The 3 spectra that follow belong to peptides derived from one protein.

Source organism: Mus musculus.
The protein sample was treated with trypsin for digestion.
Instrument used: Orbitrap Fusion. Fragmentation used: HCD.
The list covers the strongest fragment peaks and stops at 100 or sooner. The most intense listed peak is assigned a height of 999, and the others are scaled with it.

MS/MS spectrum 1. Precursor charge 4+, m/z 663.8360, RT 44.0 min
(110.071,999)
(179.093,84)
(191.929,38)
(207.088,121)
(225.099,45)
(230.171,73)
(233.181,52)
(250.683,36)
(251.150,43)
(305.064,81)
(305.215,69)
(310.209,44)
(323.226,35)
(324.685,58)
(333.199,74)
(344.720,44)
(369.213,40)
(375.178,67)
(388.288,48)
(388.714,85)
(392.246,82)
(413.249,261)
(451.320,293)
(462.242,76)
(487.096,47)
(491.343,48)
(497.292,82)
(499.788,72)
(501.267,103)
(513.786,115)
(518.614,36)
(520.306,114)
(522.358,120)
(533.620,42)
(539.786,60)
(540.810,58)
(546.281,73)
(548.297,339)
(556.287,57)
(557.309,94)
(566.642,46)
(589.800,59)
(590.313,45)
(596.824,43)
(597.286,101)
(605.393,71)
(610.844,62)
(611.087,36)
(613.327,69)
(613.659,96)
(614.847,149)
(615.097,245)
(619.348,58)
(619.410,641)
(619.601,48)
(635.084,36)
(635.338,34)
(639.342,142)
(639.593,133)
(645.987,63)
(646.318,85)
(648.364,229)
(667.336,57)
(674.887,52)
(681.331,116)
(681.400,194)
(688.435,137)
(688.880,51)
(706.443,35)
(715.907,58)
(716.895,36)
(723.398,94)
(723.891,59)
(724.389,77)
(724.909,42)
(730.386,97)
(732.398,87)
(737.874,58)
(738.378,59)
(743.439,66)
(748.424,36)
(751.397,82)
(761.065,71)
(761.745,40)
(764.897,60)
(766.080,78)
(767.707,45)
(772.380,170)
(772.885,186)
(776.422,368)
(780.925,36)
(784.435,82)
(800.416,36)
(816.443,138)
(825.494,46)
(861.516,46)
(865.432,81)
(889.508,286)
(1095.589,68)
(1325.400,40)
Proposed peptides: {"(tmtpro)-SQQQLHS(ph)PALSPAHS(ph)PAK(tmtpro)": "99%"}
Peak annotations: 110.07 [imm(H)], 251.15 [int. LH], 305.06 [int. HS(ph)], 305.22 [cleaved tag], 310.21 [y3++], 344.72 [y4-H3PO4++], 369.21 [int. PALS], 392.25 [b1+], 413.25 [y5-H3PO4++], 451.32 [y1+], 462.24 [y5++], 497.29 [y7-H3PO4++], 513.79 [b6++], 520.31 [b2+], 522.36 [y2+], 540.81 [y8-H3PO4++], 546.28 [y7++], 548.30 [b7-H3PO4++], 589.80 [y8++], 596.82 [b8-H3PO4++], 597.29 [b7++], 619.41 [y3+], 639.34 [precursor-H3PO4++++], 639.59 [precursor-H3PO4++++ 13C], 648.36 [b3+], 681.33 [b9++], 681.40 [y11-H3PO4++], 688.44 [y4-H3PO4+], 688.88 [b10-H3PO4++], 730.39 [y11++], 732.40 [b11-H3PO4++], 737.87 [b10++], 738.38 [b10++ 13C], 748.42 [a4+], 764.90 [y12-H3PO4++], 772.38 [b11-H2O++], 772.89 [b11-H2O++ 13C], 776.42 [b4+], 780.93 [b12-H3PO4++], 816.44 [b13-H3PO4++], 825.49 [y5-H3PO4+], 861.52 [a5+], 865.43 [b13++], 889.51 [b5+], 1095.59 [b7-H3PO4+]

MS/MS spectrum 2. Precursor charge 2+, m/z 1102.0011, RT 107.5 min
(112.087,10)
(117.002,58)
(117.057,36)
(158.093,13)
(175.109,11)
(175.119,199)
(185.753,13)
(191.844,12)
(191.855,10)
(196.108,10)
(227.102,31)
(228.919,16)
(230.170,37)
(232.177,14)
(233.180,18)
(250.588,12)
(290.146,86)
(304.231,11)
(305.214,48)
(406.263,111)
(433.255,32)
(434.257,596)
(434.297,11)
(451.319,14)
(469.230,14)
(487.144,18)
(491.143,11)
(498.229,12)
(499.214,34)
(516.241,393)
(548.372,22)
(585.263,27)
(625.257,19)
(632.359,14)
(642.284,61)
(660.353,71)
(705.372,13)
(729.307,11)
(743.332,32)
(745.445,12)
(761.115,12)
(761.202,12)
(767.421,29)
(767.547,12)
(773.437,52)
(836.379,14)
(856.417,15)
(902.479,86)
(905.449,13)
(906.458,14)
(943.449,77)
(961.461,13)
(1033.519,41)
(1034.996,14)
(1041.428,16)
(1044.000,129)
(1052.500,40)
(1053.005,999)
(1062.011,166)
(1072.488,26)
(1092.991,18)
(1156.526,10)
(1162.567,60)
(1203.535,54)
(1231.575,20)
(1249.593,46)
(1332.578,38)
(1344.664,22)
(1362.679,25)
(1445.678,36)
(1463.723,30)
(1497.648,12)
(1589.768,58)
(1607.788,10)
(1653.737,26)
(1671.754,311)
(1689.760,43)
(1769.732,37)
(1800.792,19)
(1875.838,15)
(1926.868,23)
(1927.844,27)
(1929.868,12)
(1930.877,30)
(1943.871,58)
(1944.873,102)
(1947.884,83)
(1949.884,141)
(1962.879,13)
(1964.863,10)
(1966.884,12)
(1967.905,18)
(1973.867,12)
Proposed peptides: {"(tmtpro)-EPELEMESLTGS(ph)PEDR": "99%"}
Peak annotations: 112.09 [imm(R-NH3)], 158.09 [y1-NH3+], 175.12 [y1+], 227.10 [int. PE], 290.15 [y2+], 305.21 [cleaved tag], 406.26 [a1+], 434.26 [b1+], 469.23 [int. PELE], 498.23 [y4-H2O+], 499.21 [y4-NH3+], 516.24 [y4+], 585.26 [y5-H3PO4+], 632.36 [a3+], 642.28 [y6-H3PO4+], 660.35 [b3+], 743.33 [y7-H3PO4+], 745.45 [a4+], 773.44 [b4+], 836.38 [y15-H3PO4++], 856.42 [y8-H3PO4+], 902.48 [b5+], 943.45 [y9-H3PO4+], 1033.52 [b6+], 1041.43 [y9+], 1053.01 [precursor-H3PO4++], 1072.49 [y10-H3PO4+], 1092.99 [precursor-H2O++], 1162.57 [b7+], 1203.54 [y11-H3PO4+], 1231.58 [b8-H2O+], 1249.59 [b8+], 1332.58 [y12-H3PO4+], 1344.66 [b9-H2O+], 1362.68 [b9+], 1463.72 [b10+], 1589.77 [b12-H3PO4+], 1671.75 [y15-H3PO4+], 1769.73 [y15+], 1930.88 [b15-H3PO4+]

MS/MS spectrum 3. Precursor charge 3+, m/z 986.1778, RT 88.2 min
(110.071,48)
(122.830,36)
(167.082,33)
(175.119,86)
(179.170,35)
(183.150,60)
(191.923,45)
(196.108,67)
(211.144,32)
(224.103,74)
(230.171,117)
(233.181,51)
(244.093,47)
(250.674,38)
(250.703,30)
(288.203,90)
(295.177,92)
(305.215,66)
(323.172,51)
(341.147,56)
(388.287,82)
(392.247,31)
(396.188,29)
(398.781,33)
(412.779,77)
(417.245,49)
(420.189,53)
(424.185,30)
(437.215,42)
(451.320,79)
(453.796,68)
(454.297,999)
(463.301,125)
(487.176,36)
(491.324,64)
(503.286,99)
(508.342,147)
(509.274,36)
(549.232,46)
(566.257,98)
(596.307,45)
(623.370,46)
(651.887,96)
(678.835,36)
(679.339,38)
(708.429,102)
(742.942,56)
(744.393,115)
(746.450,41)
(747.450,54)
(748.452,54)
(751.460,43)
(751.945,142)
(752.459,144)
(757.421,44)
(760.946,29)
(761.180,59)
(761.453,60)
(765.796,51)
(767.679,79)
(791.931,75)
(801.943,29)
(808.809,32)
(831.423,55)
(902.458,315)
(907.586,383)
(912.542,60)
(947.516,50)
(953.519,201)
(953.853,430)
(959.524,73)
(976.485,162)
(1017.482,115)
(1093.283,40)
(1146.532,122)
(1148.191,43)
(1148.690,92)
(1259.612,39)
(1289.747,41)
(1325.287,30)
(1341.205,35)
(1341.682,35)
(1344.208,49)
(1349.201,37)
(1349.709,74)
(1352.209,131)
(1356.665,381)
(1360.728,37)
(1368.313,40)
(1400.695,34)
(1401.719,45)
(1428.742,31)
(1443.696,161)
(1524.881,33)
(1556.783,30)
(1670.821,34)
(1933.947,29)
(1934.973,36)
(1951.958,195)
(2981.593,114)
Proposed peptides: {"(tmtpro)-SK(tmtpro)T(ph)PPSNLSPIEDASPTEELR": "99%"}
Peak annotations: 175.12 [y1+], 183.15 [int. PI-CO], 211.14 [int. PI], 288.20 [y2+], 305.22 [cleaved tag], 392.25 [b1+], 396.19 [int. PPSN], 412.78 [b2++], 417.25 [y3+], 454.30 [b3-H3PO4++], 503.29 [b3++], 509.27 [int. PPSNL], 596.31 [int. PPSNLS], 651.89 [b7-H3PO4++], 678.84 [y12++], 679.34 [y12++ 13C], 708.43 [b8-H3PO4++], 744.39 [y6+], 751.95 [b9-H3PO4++], 757.42 [b8++], 791.93 [b9-H2O++], 831.42 [y7+], 902.46 [y8+], 907.59 [b3-H3PO4+], 953.52 [precursor-H3PO4+++], 953.85 [precursor-H3PO4+++ 13C], 976.49 [y18++], 1017.48 [y9+], 1146.53 [y10+], 1259.61 [y11+], 1356.67 [y12+], 1443.70 [y13+], 1556.78 [y14+], 1670.82 [y15+], 1933.95 [y18-H2O+], 1951.96 [y18+]

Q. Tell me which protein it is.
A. Protein bassoon (Bsn, O88737).